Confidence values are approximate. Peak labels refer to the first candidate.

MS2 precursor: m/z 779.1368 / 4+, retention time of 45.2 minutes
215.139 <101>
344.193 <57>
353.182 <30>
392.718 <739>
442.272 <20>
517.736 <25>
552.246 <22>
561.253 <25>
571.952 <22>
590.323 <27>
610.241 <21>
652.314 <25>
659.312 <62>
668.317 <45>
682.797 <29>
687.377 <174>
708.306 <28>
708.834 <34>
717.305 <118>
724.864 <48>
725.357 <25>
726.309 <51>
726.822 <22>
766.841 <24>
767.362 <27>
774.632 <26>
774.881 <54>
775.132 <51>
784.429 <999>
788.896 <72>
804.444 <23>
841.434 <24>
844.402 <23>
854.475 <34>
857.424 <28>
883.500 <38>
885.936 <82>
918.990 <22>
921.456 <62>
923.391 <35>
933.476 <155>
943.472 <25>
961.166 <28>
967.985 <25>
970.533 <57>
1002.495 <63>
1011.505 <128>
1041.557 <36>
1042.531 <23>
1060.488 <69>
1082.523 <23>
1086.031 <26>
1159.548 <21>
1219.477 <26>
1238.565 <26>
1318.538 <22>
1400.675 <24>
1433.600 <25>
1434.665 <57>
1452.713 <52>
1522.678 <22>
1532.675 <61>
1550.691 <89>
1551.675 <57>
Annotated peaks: 724.864 = y(14)(2+); 788.896 = y(15)(2+) +Q; 857.424 = y(16)(2+) +H; 571.952 = y(16)(3+); 885.936 = y(17)(2+) +G; 921.456 = y(18)(2+) +A; 1086.031 = y(21)(2+) +SEL; 844.402 = b(7); 943.472 = b(8) +V; 1159.548 = b(10) +SE; 1400.675 = b(13) +LAG; 774.632 = parent-H2O(4+); 774.881 = parent-NH3(4+); 775.132 = parent-NH3(4+) M+1
Best match: NNRQPYAVSELAGHQTSAESWGTGRAVAR 0.90
Modified residues: none; Theoretical neutral mass: 3112.5187 Da; Precursor error: -0.2 ppm; Share of listed intensity explained: 12%; Source protein: Large ribosomal subunit protein uL4 (Rpl4, Q9D8E6); Taxon: Mus musculus; Order not shown by the fragments: N1-A7, S9-E10, T16-R29

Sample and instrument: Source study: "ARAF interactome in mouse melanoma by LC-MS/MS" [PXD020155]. This sample is of Mus musculus origin. NP40 lysis; anti-ARAF immunoprecipitation with protein-A magnetic beads; on-bead trypsin/LysC digestion; C18 StageTip desalting; nanoLC on a 50 cm C18 column; Q Exactive HF-X, data-dependent top-20 HCD, label-free. The sample: strain: NRAS-mutated mouse melanoma cells; material: cultured melanoma cells; medium: HAM F-12 with 10% fetal bovine serum; extract: anti-ARAF immunoprecipitation, on-bead tryptic digest. Proteins were cut into peptides with trypsin. Instrument: Q Exactive HF-X; fragmentation: HCD.